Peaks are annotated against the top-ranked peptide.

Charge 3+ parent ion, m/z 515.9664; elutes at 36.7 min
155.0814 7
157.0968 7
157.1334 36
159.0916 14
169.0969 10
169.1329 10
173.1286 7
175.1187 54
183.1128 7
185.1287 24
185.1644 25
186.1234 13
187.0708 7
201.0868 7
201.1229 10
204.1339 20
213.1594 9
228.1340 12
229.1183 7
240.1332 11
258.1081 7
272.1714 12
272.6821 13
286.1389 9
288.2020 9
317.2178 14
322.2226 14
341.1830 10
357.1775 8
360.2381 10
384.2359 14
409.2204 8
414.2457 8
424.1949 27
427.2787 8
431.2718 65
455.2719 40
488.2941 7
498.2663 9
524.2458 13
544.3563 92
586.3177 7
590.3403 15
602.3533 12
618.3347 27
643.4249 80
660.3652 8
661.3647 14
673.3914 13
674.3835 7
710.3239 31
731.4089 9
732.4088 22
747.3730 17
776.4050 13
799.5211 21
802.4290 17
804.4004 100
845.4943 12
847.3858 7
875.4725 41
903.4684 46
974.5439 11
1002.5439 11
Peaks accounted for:
175.12  y1 +R
360.24  y2 +K(cam)
431.27  y3 +A
544.36  y4 +I
272.68  y4++
643.42  y5 +V
799.52  y7 +GV
384.24  b3 +RVQ
455.27  b4 +A
618.33  b5 +Y
747.37  b6 +E
804.40  b7 +G
903.47  b8 +V
1002.54  b9 +V
414.25  y3-NH3
427.28  a4
590.34  a5
776.41  a7
875.47  a8
974.54  a9
157.10  internal-GV
157.13  internal-IA-CO
185.13  internal-IA
185.16  internal-VI-CO
187.07  internal-EG
213.16  internal-VI
228.13  internal-VQ
286.14  internal-EGV
Interpretation: RVQAYEGVVIAK(cam)R
Certainty: 90%
Could also be: none in contention
Mods: carbamidomethylation on K12
Calculated monoisotopic mass: 1544.8787 Da
Intensity explained: 66%
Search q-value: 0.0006
From protein: Large ribosomal subunit protein bL19 (rplS, Q1LQD9)
Location: 43-55
Protein's organism: Cupriavidus metallidurans
Observed mass: 1544.877 Da
Residues whose order the peaks leave open: R1-Q3

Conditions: The sample was taken from Cupriavidus metallidurans CH34. Sample conditions: medium: Tris-buffered mineral salt medium with sodium gluconate. Proteolytic enzyme: trypsin. Instrument: Orbitrap Exploris 480 (fragmentation by HCD).